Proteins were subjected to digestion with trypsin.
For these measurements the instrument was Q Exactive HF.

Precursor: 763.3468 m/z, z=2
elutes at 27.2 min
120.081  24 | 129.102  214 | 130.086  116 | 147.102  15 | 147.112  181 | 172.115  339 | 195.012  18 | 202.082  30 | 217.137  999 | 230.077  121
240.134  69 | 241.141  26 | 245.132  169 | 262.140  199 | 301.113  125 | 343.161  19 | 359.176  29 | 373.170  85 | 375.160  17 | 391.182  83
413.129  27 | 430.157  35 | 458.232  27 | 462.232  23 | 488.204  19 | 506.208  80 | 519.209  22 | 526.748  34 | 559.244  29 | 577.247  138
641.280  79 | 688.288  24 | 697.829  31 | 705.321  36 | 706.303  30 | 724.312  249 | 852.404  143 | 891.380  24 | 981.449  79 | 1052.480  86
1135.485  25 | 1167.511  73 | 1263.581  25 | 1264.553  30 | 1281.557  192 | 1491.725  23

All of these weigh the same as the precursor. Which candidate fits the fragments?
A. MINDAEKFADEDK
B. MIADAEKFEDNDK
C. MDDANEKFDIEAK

Answer: A, MINDAEKFADEDK. Matching b and y ions: 17 for A, 7 for B and 2 for C.

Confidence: 0.99
Peaks accounted for: 120.081 -> immonium F, 129.102 -> y1-H2O, 130.086 -> y1-NH3, 147.112 -> y1, 202.082 -> ND-CO internal, 217.137 -> a2, 230.077 -> ND internal, 245.132 -> b2, 262.140 -> y2, 301.113 -> NDA internal, 343.161 -> IND internal, 359.176 -> b3, 373.170 -> y3-H2O, 391.182 -> y3, 430.157 -> NDAE internal, 462.232 -> KFAD internal, 488.204 -> y4-H2O, 506.208 -> y4, 526.748 -> y9^2+, 559.244 -> y5-H2O, 577.247 -> y5, 641.280 -> y11^2+, 697.829 -> y12^2+, 706.303 -> y6-H2O, 724.312 -> y6, 852.404 -> y7, 981.449 -> y8, 1052.480 -> y9, 1167.511 -> y10, 1264.553 -> b11, 1281.557 -> y11